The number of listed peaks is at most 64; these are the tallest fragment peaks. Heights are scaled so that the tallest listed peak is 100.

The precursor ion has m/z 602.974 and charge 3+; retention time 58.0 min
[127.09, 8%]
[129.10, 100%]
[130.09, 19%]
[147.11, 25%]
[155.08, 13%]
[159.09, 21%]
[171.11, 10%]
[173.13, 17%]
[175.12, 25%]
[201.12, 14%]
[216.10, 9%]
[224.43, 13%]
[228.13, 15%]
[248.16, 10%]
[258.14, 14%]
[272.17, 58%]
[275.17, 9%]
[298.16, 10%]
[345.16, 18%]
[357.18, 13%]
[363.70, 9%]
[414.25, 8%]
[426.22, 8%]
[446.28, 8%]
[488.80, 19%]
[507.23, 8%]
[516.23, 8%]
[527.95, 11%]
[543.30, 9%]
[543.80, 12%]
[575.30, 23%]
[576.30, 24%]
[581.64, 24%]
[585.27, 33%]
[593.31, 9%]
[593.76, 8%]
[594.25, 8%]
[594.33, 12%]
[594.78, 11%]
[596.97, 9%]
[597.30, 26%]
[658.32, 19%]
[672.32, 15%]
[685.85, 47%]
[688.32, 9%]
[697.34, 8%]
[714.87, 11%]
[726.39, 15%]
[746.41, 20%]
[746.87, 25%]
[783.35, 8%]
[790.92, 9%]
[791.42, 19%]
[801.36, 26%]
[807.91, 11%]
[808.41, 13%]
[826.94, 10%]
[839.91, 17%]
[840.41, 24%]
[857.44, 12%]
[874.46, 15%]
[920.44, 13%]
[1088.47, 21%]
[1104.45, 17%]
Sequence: KWVEDM[Oxidation]KQGQELATK
Match probability: 0.99
Alternatives: nothing close
Mods: oxidation on M6
Formula: C78H127N21O26S
Monoisotopic mass: 1805.8982 Da
Explained intensity: 43%
Protein match: ADD domain-containing protein 1, isoform A (ADD1, A1Z8R2)
Protein positions: 784-798
Marked peaks:
  147.11 y1
  248.16 y2
  746.41 y7
  874.46 y8
  575.30 y10++
  697.34 y12++
  746.87 y13++
  839.91 y14++
  414.25 b3
  543.30 b4
  658.32 b5
  688.32 b11++
  129.10 y1-H2O
  130.09 y1-NH3
  857.44 y8-NH3
  714.87 y13-CH4SO++
  807.91 y14-CH4SO++
  298.16 b2-NH3
  581.64 p-CH4SO+++
  596.97 p-H2O+++
  597.30 p-NH3+++
  159.09 imm W
  808.41 y14-CH4SO++ M+1
  840.41 y14++ M+1

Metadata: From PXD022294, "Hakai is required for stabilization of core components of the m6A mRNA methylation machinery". Sample species: Drosophila melanogaster. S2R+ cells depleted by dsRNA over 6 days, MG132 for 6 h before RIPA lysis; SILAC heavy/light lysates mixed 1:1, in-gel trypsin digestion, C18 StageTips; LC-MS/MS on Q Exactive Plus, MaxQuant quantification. Sample conditions: strain: S2R+; material: cells; genotype: control knockdown (lacZ dsRNA). The digest was prepared with trypsin. Fragmentation by HCD; spectra measured on Q Exactive Plus.